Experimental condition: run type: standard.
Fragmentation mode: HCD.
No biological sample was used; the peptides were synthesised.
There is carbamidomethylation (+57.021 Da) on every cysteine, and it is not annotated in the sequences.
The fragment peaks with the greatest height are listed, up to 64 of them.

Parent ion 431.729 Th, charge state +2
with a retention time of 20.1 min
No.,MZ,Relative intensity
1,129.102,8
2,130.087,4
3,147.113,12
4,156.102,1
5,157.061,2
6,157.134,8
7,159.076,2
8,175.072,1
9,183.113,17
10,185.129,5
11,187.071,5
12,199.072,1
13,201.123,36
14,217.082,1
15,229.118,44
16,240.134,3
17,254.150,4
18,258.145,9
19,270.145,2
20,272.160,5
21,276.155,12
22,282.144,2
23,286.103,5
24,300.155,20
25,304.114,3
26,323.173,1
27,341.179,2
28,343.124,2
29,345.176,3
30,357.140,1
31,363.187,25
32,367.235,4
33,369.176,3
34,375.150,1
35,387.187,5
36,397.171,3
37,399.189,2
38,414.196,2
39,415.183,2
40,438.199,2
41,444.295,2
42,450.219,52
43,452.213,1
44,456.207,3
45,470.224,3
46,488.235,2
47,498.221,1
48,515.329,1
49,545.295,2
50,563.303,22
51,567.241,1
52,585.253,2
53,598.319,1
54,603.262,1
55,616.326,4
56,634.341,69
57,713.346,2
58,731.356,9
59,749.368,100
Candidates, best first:
1. IDALSSEK, very high
Explained intensity: 87% | Cleavages seen: 7 of 7 | Observed mass: 861.443 Da | Order not fixed by the main ion series: none
Labelled peaks: 147.11 [y1]; 276.16 [y2]; 363.19 [y3]; 450.22 [y4]; 563.30 [y5]; 634.34 [y6]; 749.37 [y7]; 229.12 [b2]; 300.16 [b3]; 129.10 [y1-18]; 130.09 [y1-17]; 258.15 [y2-18]; 345.18 [y3-18]; 545.30 [y5-18]; 616.33 [y6-18]; 731.36 [y7-18]; 282.14 [b3-18]; 201.12 [a2]; 272.16 [a3]; 157.06 [int. SS-18]; 157.13 [int. AL-28]; 159.08 [int. DA-28]; 175.07 [int. SS]; 185.13 [int. AL]; 187.07 [int. DA]; 199.07 [int. SE-18]; 217.08 [int. SE]; 286.10 [int. SSE-18]; 304.11 [int. SSE]; 387.19 [int. DALS]